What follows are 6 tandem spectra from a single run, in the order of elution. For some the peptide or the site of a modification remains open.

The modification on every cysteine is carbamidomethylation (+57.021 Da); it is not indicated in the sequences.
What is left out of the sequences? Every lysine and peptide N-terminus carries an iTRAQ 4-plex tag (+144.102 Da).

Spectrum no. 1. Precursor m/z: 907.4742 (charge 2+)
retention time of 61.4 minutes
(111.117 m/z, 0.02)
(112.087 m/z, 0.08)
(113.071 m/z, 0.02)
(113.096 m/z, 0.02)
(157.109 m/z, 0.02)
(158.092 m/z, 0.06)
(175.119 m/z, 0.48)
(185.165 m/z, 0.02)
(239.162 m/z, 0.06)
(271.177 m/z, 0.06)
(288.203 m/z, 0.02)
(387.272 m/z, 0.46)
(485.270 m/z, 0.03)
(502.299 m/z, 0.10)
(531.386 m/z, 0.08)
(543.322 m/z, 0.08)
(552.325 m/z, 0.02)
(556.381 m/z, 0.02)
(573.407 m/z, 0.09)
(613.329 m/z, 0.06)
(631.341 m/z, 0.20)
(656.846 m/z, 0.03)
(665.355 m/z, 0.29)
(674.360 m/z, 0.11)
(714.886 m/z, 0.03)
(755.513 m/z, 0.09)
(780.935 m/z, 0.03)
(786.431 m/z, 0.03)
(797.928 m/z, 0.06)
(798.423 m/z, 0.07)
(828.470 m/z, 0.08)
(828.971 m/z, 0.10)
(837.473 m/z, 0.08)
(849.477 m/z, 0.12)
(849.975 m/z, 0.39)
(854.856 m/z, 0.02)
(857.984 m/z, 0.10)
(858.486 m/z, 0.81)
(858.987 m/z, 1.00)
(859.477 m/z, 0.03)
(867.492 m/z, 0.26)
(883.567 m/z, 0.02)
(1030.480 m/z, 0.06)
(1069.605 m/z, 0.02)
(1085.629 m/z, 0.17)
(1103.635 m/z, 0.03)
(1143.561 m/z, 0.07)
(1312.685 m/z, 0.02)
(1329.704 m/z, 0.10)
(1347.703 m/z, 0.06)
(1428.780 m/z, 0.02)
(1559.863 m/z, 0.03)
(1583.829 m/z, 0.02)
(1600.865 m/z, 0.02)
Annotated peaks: y1 = 175.119; y2 = 288.203; y3 = 387.272; y4 = 502.299; y5 = 631.341; b2 = 573.407; y1-H2O = 157.109; y1-NH3 = 158.092; y2-NH3 = 271.177; y4-NH3 = 485.270; y5-H2O = 613.329; y9-H3PO4 = 1030.480; y10-H3PO4 = 1143.561; b2-NH3 = 556.381; b4-H3PO4 = 755.513; b5-H3PO4 = 883.567; b7-H3PO4 = 1085.629; b7-H3PO4++ = 543.322; b9-H3PO4 = 1329.704; b9-H3PO4++ = 665.355; b10-H3PO4 = 1428.780; b10-H3PO4++ = 714.886; precursor-H3PO4++ = 858.486; imm. R-NH3 = 112.087; precursor-H3PO4++ isotope = 858.987
Top candidate: KRLS[Phospho]QSDEDVIR, highly likely, 90%; alternatively KRLSQS[Phospho]DEDVIR, less likely, 10%
The doubt is over which residue is modified.
Modified residues: phosphorylation on S4; Theoretical neutral mass: 1812.9339 Da; Bond coverage: 6 of 11; Protein's organism: Mus musculus; Observed mass: 1812.934 Da

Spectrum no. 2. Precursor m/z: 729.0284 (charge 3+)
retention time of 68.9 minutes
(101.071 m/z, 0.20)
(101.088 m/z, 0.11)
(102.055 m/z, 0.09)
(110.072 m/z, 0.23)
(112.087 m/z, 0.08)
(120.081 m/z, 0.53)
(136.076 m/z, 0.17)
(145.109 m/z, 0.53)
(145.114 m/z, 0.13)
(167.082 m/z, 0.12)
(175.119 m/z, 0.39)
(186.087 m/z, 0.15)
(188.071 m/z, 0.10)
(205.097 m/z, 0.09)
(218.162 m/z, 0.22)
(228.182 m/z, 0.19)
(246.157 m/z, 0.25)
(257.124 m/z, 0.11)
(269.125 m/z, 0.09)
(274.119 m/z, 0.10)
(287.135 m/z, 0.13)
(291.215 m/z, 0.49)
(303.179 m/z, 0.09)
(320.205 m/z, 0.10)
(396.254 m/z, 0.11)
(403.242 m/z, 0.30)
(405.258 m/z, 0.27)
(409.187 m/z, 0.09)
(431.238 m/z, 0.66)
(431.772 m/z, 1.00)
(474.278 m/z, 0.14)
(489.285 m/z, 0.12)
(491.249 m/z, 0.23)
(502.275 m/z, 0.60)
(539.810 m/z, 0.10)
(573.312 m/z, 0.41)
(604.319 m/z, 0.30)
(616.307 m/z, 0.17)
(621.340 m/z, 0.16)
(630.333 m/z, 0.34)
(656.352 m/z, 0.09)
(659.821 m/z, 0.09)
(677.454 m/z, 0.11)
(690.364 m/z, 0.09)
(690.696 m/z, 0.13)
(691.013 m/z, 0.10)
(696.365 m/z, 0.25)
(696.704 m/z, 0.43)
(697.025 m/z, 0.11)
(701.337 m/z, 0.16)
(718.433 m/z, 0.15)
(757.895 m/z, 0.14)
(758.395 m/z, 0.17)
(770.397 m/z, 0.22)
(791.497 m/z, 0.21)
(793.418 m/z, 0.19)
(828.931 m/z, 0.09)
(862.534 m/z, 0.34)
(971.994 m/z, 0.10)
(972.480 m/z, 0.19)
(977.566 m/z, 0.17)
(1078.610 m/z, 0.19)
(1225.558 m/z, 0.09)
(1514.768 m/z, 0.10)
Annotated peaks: y1 = 291.215; y2 = 405.258; y3 = 677.454; y4 = 791.497; y4++ = 396.254; y5 = 862.534; y5++ = 431.772; y6 = 977.566; y6++ = 489.285; y7 = 1078.610; y7++ = 539.810; y8++ = 621.340; b1 = 246.157; b2 = 303.179; b3 = 431.238; b4 = 502.275; b5 = 573.312; b6 = 630.333; y11-H3PO4++ = 757.895; y12-H3PO4++ = 793.418; y13-H3PO4++ = 828.931; b11-H3PO4 = 1225.558; a1 = 218.162; a3 = 403.242; a4 = 474.278; precursor-H3PO4+++ = 696.365; internal-GQ = 186.087; internal-GF = 205.097; internal-GQA = 257.124; imm. Q = 101.071; imm. F = 120.081; imm. Y = 136.076; intact tag = 145.109; precursor-H3PO4+++ isotope = 696.704; y11-H3PO4++ isotope = 758.395
Top candidate: TGQAAGFS[Phospho]YTDANKNK, almost certain, 99%
Modified residues: phosphorylation on S8; Theoretical neutral mass: 2184.0578 Da; Bond coverage: 14 of 15; Protein's organism: Mus musculus; Observed mass: 2184.063 Da

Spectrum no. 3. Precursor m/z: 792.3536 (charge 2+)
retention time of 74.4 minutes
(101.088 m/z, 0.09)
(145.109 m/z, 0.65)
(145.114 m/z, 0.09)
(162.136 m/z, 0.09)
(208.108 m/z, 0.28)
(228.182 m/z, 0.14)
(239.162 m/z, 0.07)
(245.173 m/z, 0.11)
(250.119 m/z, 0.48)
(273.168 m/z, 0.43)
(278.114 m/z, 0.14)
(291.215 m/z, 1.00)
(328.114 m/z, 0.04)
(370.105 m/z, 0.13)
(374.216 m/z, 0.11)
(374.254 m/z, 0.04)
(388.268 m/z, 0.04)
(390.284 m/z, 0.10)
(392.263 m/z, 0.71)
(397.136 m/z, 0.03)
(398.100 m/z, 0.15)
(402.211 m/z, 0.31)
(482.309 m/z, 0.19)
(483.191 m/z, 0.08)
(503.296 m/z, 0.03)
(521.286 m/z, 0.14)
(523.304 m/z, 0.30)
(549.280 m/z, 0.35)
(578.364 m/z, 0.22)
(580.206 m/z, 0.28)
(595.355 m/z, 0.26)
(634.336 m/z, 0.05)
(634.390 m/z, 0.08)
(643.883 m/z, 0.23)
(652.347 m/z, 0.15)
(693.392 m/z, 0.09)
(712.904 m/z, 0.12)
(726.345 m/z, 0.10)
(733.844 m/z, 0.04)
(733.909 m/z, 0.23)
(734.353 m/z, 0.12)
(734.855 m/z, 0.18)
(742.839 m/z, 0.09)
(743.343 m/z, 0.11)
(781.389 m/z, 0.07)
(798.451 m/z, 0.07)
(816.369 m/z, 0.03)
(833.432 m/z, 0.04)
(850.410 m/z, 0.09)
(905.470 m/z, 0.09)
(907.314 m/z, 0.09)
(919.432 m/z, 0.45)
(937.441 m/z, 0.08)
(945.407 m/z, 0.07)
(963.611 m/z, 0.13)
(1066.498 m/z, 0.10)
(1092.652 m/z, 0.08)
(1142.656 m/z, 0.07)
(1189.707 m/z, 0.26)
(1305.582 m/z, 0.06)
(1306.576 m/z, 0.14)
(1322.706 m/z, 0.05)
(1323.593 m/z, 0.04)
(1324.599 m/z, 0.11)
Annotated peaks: y1 = 291.215; y2 = 392.263; y3 = 523.304; y4 = 652.347; y5 = 781.389; b1 = 273.168; b2 = 402.211; b3 = 549.280; y2-H2O = 374.254; y4-H2O = 634.336; y6-H3PO4 = 850.410; y7-H3PO4 = 937.441; a1 = 245.173; a2 = 374.216; a3 = 521.286; intact tag = 145.109
Top candidate: QEFSS[Phospho]EEMTK, more likely than not, 75%; alternatively QEFS[Phospho]SEEMTK, less likely, 25%
The doubt is over which residue is modified.
Observed mass: 1582.693 Da

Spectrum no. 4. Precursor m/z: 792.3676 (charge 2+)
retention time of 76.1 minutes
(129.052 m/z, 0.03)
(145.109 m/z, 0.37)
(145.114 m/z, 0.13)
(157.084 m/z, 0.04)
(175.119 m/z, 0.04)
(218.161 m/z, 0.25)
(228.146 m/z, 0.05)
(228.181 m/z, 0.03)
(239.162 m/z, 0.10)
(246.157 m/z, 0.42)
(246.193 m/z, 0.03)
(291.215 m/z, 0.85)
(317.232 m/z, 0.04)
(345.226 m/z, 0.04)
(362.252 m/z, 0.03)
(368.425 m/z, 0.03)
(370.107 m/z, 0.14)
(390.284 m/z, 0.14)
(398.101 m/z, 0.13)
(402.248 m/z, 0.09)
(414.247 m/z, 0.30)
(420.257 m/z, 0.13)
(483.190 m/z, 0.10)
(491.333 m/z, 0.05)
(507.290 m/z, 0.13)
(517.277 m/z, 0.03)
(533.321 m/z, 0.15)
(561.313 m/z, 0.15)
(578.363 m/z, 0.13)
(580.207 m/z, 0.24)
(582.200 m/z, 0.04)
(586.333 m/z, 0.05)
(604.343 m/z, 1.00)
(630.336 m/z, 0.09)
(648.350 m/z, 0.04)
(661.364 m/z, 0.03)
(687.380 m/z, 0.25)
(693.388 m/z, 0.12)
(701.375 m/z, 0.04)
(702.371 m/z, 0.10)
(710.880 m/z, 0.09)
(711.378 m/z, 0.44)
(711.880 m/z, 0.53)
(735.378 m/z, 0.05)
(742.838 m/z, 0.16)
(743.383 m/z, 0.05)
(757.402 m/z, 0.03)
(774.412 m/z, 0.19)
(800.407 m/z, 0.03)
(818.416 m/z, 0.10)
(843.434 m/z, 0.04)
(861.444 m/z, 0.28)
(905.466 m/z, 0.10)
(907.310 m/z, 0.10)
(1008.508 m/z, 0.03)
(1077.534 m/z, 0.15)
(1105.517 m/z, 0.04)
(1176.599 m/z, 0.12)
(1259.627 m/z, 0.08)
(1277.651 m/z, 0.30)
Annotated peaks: y1 = 291.215; y2 = 420.257; y3 = 507.290; y4 = 604.343; b1 = 246.157; b2 = 345.226; y2-H2O = 402.248; y4-H2O = 586.333; y5-CH4SO = 687.380; y6-CH4SO = 774.412; y7-CH4SO = 861.444; y8-CH4SO = 1008.508; b3-H3PO4 = 414.247; b4-H3PO4 = 561.313; b5-H3PO4 = 648.350; b6-H3PO4 = 735.378; a1 = 218.161; a2 = 317.232; precursor-H3PO4++ = 743.383; intact tag = 145.109
Top candidate: TVS[Phospho]FSSM[Oxidation]PSEK, highly likely, 90%; alternatively TVSFS[Phospho]SM[Oxidation]PSEK, less likely, 5%
The doubt is over which residue is modified.
Modified residues: phosphorylation on S3 and oxidation on M7; Theoretical neutral mass: 1582.7194 Da; Bond coverage: 6 of 10; Protein's organism: Mus musculus; Observed mass: 1582.721 Da

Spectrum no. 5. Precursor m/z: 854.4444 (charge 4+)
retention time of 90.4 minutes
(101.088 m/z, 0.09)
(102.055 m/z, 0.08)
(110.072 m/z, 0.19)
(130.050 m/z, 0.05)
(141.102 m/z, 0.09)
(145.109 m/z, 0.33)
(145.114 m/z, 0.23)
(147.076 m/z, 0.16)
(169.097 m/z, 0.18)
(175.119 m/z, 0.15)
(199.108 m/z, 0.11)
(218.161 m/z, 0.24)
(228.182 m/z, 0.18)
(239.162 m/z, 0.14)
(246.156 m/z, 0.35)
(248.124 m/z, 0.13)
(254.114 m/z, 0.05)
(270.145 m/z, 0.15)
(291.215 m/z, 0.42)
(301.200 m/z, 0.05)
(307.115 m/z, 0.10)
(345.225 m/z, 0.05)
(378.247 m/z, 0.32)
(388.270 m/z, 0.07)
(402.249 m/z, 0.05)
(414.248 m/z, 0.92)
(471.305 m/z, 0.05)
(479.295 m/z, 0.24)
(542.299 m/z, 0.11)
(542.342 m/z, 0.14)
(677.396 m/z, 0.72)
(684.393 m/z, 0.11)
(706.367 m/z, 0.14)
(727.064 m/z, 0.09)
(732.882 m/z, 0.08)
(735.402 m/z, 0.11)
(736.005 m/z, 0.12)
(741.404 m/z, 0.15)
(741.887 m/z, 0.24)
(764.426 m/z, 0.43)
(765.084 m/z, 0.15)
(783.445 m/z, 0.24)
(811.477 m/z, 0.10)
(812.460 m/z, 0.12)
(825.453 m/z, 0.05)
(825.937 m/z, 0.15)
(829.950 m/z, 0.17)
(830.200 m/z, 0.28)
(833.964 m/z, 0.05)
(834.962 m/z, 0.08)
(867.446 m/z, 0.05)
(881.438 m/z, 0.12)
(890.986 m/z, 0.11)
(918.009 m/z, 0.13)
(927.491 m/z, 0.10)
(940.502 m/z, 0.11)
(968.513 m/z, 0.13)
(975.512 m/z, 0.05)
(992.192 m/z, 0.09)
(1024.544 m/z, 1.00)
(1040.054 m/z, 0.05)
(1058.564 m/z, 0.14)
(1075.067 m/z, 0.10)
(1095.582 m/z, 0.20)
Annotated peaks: y1 = 291.215; y2 = 378.247; y3 = 479.295; y5 = 677.396; y6 = 764.426; y7 = 927.491; y8 = 1024.544; y9 = 1095.582; y10++ = 684.393; y12++ = 783.445; y13++ = 833.964; y15++ = 918.009; y26+++ = 968.513; b1 = 246.156; b2 = 345.225; y13-NH3++ = 825.453; b3-H3PO4 = 414.248; b7-H3PO4 = 812.460; b9-H3PO4++ = 542.299; b13-H3PO4++ = 706.367; b14-H3PO4++ = 741.887; b16-H3PO4++ = 825.937; b19-H3PO4++ = 975.512; a1 = 218.161; precursor-H3PO4++++ = 829.950; internal-AP-CO = 141.102; internal-AP = 169.097; internal-TP = 199.108; internal-PAT = 270.145; internal-PTK = 471.305; internal-PTKA = 542.342; intact tag = 145.109; precursor-H3PO4++++ isotope = 830.200
Top candidate: TVS[Phospho]PSTIRDGPSSAPATPTKAPYSPTTSK, highly likely, 95%
Modified residues: phosphorylation on S3; Theoretical neutral mass: 3413.7445 Da; Bond coverage: 15 of 28; Protein's organism: Mus musculus; Observed mass: 3413.748 Da

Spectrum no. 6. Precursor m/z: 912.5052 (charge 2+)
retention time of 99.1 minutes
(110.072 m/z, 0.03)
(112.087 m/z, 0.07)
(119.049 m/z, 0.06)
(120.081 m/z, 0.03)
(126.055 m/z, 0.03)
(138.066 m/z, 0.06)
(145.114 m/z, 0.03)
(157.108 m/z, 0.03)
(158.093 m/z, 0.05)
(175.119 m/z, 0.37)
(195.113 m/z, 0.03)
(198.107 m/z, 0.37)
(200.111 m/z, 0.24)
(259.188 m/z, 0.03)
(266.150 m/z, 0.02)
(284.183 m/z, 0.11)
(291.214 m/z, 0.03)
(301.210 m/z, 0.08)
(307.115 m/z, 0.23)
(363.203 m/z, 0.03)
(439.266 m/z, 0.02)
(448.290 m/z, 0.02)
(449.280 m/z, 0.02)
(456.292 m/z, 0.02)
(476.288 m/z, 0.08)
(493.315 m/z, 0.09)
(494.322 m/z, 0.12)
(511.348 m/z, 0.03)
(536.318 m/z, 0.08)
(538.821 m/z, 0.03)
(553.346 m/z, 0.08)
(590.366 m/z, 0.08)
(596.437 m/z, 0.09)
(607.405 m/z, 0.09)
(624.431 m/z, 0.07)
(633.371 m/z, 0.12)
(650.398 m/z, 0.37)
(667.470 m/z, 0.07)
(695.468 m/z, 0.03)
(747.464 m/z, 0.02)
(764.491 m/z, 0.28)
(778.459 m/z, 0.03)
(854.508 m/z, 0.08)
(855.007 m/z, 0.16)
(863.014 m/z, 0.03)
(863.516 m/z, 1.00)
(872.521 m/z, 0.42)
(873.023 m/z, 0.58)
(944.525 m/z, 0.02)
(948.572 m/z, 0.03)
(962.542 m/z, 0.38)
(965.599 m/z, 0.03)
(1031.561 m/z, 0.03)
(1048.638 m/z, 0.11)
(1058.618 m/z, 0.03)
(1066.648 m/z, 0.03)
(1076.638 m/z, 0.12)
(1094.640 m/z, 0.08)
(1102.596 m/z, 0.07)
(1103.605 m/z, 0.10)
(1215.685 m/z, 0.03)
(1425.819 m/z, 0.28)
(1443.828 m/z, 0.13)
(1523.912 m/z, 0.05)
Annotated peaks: y1 = 175.119; y4 = 456.292; y5 = 553.346; y6 = 650.398; y7 = 778.459; y9 = 962.542; b1 = 301.210; b3 = 511.348; b4 = 624.431; b5 = 695.468; y1-H2O = 157.108; y1-NH3 = 158.093; y4-NH3 = 439.266; y5-NH3 = 536.318; y6-NH3 = 633.371; y9-H2O = 944.525; y10-H3PO4 = 1031.561; y11-H3PO4 = 1102.596; y12-H3PO4 = 1215.685; y14-H3PO4 = 1425.819; b3-NH3 = 494.322; b4-NH3 = 607.405; b6-H3PO4 = 764.491; b8-H3PO4 = 948.572; b9-H3PO4 = 1076.638; b9-H3PO4++ = 538.821; a4 = 596.437; a5 = 667.470; precursor-H3PO4++ = 863.516; internal-PP = 195.113; internal-PPA = 266.150; internal-PPPA = 363.203; internal-PPPAL = 476.288; imm. R-NH3 = 112.087
Top candidate: RPLIAS[Phospho]PSQPPPALR, almost certain, 99%
Modified residues: phosphorylation on S6; Theoretical neutral mass: 1822.9941 Da; Bond coverage: 10 of 14; Protein's organism: Mus musculus; Observed mass: 1822.996 Da

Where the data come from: Biological source: Mus musculus. The digesting enzyme was trypsin. The data come from Q Exactive.